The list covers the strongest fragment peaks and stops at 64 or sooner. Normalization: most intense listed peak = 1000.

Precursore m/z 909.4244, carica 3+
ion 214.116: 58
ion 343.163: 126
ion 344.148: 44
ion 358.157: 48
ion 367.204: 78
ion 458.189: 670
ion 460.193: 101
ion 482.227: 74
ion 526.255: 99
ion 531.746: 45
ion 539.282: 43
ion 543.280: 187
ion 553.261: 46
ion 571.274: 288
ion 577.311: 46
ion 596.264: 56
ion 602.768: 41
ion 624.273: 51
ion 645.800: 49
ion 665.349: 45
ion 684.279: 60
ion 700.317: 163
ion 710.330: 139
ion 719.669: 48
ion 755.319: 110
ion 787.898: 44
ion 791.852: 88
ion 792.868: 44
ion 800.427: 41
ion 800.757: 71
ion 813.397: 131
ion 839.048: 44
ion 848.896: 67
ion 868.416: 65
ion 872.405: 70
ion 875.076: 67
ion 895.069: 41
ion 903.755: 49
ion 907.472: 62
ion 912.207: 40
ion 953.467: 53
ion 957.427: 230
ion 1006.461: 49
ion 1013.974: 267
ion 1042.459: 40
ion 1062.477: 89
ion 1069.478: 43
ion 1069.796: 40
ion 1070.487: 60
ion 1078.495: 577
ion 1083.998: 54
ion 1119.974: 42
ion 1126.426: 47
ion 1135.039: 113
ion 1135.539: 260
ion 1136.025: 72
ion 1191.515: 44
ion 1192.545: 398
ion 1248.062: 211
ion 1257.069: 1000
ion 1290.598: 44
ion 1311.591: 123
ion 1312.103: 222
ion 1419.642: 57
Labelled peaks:
- 367.20: y3 +YGK
- 482.23: y4 +D
- 684.28: y6 +SD
- 755.32: y7 +A
- 868.42: y8 +L
- 1062.48: y10 +GH
- 531.75: y10 2+
- 1191.52: y11 +E
- 596.26: y11 2+
- 1290.60: y12 +V
- 645.80: y12 2+
- 1419.64: y13 +E
- 710.33: y13 2+
- 791.85: y14 2+ +Y
- 957.43: y16 2+ +W[Dioxidation]L
- 1013.97: y17 2+ +L
- 1078.50: y18 2+ +E
- 1135.04: y19 2+ +I
- 1192.55: y20 2+ +D
- 1257.07: y21 2+ +E
- 214.12: b2 +NV
- 343.16: b3 +E
- 458.19: b4 +D
- 571.27: b5 +I
- 700.32: b6 +E
- 813.40: b7 +L
- 1069.48: y18-H2O 2+
- 1248.06: y21-H2O 2+
- 553.26: b5-H2O
- 543.28: a5
- 903.76: parent-NH3 3+
- 344.15: internal VED
- 1135.54: y19 2+ isotope
Possible peptides: {"NVEDIELW[Dioxidation]LYEVEGHLASDDYGK": 0.85, "other": 0.15}
Mods: dioxidation on W8 | Mass error: +4.3 ppm | Cleavages seen: 16 of 22 | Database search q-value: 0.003 | Protein: Spectrin alpha chain, non-erythrocytic 1 (SPTAN1, Q13813) | Order taken from the database: N1-V2, W8-L9, G14-H15, S18-D19, Y21-K23

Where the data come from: In terms of species, the sample is from Homo sapiens. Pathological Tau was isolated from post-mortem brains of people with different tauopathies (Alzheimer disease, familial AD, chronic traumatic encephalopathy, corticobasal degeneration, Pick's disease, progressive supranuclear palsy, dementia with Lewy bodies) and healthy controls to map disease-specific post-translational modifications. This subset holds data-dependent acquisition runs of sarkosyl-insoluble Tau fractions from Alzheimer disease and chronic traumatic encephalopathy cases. Experimental condition: material: cerebral cortex; clinical group: chronic traumatic encephalopathy; extract: sarkosyl-insoluble fraction. Protein digestion was performed with trypsin. The instrument in this experiment was timsTOF Pro.